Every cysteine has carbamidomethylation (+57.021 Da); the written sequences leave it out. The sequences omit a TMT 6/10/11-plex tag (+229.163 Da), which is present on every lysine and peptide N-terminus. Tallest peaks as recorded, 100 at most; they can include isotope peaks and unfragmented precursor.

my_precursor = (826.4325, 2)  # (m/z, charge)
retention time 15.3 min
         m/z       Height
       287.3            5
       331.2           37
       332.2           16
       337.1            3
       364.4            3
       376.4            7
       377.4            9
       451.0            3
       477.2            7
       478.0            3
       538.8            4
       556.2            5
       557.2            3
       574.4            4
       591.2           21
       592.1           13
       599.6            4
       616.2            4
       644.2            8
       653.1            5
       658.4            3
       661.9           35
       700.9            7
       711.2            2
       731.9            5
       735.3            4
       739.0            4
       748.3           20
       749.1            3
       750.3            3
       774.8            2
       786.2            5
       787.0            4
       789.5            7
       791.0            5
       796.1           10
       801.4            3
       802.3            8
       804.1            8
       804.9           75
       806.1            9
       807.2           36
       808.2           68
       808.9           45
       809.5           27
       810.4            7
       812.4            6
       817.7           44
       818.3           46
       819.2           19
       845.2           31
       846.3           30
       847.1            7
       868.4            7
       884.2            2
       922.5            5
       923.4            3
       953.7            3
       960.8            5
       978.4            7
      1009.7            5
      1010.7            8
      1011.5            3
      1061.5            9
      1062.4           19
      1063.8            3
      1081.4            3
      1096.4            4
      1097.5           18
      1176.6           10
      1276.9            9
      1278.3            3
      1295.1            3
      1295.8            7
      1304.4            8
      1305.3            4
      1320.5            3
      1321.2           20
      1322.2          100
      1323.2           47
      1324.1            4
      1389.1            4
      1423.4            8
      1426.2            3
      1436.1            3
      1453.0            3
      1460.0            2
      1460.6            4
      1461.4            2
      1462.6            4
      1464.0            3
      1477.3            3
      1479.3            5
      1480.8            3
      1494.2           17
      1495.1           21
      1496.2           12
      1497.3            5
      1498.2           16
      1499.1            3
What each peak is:
- 477.2: y2
- 591.2: y3
- 807.2: y5
- 1096.4: y8
- 1321.2: y10
- 331.2: b1
- 556.2: b3
- 845.2: b6
- 1061.5: b8
- 1304.4: y10-NH3
- 818.3: parent-NH3²⁺
- 1305.3: y10-NH3 iso1
ID: TPQSSDSENTK - almost certain, 99%
Modified residues: only the fixed ones; Formula: C62[13C]8H116N16[15N]2O27; Error: +2.3 ppm; Explained intensity: 19%; Bond coverage: 5 of 10; Residues whose order the peaks leave open: P2-Q3, S4-D6, S7-E8, T10-K11

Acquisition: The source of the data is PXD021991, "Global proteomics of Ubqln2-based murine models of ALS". Species in the dataset: Homo sapiens and Mus musculus. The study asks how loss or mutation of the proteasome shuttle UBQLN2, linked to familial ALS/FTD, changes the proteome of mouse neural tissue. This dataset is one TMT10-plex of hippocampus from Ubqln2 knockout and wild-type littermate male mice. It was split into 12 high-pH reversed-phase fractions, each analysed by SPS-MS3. The sample: material: hippocampus; tmt channels: Ubqln2 knockout and wild type littermates mixed; method: TMT10-plex SPS-MS3, Orbitrap Fusion; fraction: 9. Digestion enzyme: trypsin. Fragmentation method: CID. MS2 resolution: low (0.5 m/z tolerance).